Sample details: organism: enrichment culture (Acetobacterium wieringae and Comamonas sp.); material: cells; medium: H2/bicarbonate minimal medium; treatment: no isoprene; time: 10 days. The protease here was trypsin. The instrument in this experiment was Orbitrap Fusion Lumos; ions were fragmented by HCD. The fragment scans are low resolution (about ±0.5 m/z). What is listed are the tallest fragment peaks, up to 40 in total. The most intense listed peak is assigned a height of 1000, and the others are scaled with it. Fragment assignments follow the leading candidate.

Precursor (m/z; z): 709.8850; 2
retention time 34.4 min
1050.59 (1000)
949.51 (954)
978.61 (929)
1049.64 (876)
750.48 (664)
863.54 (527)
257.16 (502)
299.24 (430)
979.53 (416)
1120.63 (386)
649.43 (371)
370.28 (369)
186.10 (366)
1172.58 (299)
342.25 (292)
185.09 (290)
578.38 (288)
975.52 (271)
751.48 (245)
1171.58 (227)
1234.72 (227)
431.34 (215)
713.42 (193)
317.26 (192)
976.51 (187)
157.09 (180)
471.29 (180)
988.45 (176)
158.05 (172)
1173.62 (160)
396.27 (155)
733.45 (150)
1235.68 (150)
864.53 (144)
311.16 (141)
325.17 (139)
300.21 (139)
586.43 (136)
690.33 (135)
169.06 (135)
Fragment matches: 317.26: y3+ | 431.34: y4+ | 578.38: y5+ | 649.43: y6+ | 750.48: y7+ | 863.54: y8+ | 978.61: y9+ | 1049.64: y10+ | 1120.63: y11+ | 1234.72: y12+ | 185.09: b2+ | 299.24: b3+ | 370.28: b4+ | 988.45: b10+ | 733.45: y7-NH3+ | 157.09: a2+ | 342.25: a4+ | 751.48: y7+ 13C | 864.53: y8+ 13C | 979.53: y9+ 13C | 1235.68: y12+ 13C
Sequence: LANAADLTAFNAVK, probability 0.99
Modified residues: none | Formula: C63H103N17O20 | Theoretical neutral mass: 1417.7565 Da | Error: -0.8 ppm | Share of listed intensity explained: 58% | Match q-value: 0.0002 | Measured neutral mass: 1417.755 Da | Order taken from the database: L1-A2, A12-K14